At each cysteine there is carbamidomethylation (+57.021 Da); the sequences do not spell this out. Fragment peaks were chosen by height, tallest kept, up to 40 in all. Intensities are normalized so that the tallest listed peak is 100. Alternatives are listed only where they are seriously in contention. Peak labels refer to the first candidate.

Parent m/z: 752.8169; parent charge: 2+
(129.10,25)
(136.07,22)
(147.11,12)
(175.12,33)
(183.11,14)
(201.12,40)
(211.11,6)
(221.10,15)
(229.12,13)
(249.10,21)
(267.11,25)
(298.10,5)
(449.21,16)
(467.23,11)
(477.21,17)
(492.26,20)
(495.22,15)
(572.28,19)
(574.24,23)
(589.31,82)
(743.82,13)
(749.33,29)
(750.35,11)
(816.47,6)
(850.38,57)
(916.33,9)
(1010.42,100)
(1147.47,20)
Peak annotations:
| m/z | ion |
|---|---|
| 175.12 | y1 |
| 492.26 | y4 |
| 589.31 | y5 |
| 749.33 | y6 |
| 850.38 | y7 |
| 1010.42 | y8 |
| 1147.47 | y9 |
| 574.24 | y9^2+ |
| 229.12 | b2 |
| 495.22 | b4 |
| 916.33 | b7 |
| 572.28 | y5-17 |
| 211.11 | b2-18 |
| 477.21 | b4-18 |
| 201.12 | a2 |
| 467.23 | a4 |
| 743.82 | p-18^2+ |
| 249.10 | int EH-18 |
| 267.11 | int EH |
| 298.10 | int HC |
| 136.07 | imm(Y) |
Sequence: EVEHCTCPPGYR
Match confidence: 99%
Molecular formula: C62H93N19O21S2
Share of listed intensity explained: 86%
Backbone bonds with an ion: 8 of 11
Measured neutral mass: 1503.619 Da
Residues the ladder does not order: E1-V2, P9-Y11

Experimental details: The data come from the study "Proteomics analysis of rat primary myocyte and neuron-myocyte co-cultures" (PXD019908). Species: Rattus norvegicus. The digestion used trypsin. Instrument for these spectra: Q Exactive.